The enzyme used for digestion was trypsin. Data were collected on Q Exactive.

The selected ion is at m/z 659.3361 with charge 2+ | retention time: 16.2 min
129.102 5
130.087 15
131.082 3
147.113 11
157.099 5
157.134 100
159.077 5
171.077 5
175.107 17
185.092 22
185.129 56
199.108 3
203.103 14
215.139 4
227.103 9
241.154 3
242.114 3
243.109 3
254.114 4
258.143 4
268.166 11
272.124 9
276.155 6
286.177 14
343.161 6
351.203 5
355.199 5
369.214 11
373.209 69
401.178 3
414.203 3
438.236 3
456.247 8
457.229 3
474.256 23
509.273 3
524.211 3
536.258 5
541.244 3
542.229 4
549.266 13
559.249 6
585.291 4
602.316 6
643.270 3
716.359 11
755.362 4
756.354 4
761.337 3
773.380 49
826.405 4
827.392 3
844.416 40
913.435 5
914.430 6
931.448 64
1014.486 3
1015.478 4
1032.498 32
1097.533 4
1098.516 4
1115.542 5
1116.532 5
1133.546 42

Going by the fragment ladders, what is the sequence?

Converting the precursor at m/z 659.3361 (2+) to neutral mass gives 1316.658 Da.

With water plus a proton (19.018) as the starting point, the y ladder from the C-terminus reads:
y1 147.113: +128.095 = K
y2 276.155: +129.042 = E
y3 373.209: +97.054 = P
y? 773.380: +400.171 = an open gap
y? 931.448: +158.068 = a gap, perhaps A + S, or G + T
y? 1032.498: +101.050 = T
y? 1133.546: +101.048 = T
Final y -> MH+: 184.12 = a gap, perhaps A + L/I

From the N-terminus, the b series, with one proton (1.007) as its origin:
b2 185.129: +184.122 = a gap, perhaps A + L/I
b3 286.177: +101.048 = T
b5 474.256: +188.079 = a gap, perhaps G + M, or S + T
b? 602.316: +128.060 = a gap, perhaps Q, or A + G
b? 716.359: +114.043 = N
b? 844.416: +128.057 = Q

Between the cleavages of b 474.256 and y 931.448, by the precursor mass: 87.03 = S
Between the cleavages of b 474.256 and y 773.380, by the precursor mass: 71.04 = A
Between the cleavages of b 602.316 and y 773.380, by the precursor mass: 57.02 = G
Between the cleavages of b 844.416 and y 373.209, by the precursor mass: 101.05 = T

These steps get as far as [184.122 Da]TTSAGNQTPEK, leaving the gaps open.

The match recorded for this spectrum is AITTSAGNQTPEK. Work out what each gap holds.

184.122 = AI (calculated 184.121)
Its calculated mass is 1316.657 Da, and the precursor gives 1316.658.

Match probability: 99%
Annotation: [(157.134, "a_2"), (373.209, "y_3"), (931.448, "y_9"), (185.129, "b_2"), (773.380, "y_7"), (1133.546, "y_11"), (844.416, "b_9"), (1032.498, "y_10"), (474.256, "b_5"), (185.092, "TT-H2O internal"), (175.107, "TT-CO internal"), (130.087, "y_1-NH3"), (203.103, "TT internal"), (286.177, "b_3"), (147.113, "y_1"), (716.359, "b_8"), (369.214, "b_4-H2O"), (268.166, "b_3-H2O"), (227.103, "PE internal"), (456.247, "b_5-H2O"), (276.155, "y_2"), (602.316, "b_7"), (914.430, "y_9-NH3"), (355.199, "y_3-H2O"), (913.435, "y_9-H2O"), (129.102, "y_1-H2O"), (159.077, "SA internal"), (1115.542, "y_11-H2O"), (258.143, "y_2-H2O"), (215.139, "IT internal"), (755.362, "y_7-H2O"), (756.354, "y_7-NH3"), (585.291, "y_5-NH3"), (1015.478, "y_10-NH3"), (826.405, "b_9-H2O"), (401.178, "GNQT internal"), (1014.486, "y_10-H2O"), (414.203, "y_8-NH3++"), (131.082, "SA-CO internal"), (457.229, "y_4-NH3"), (199.108, "TP internal"), (243.109, "NQ internal"), (827.392, "b_9-NH3")]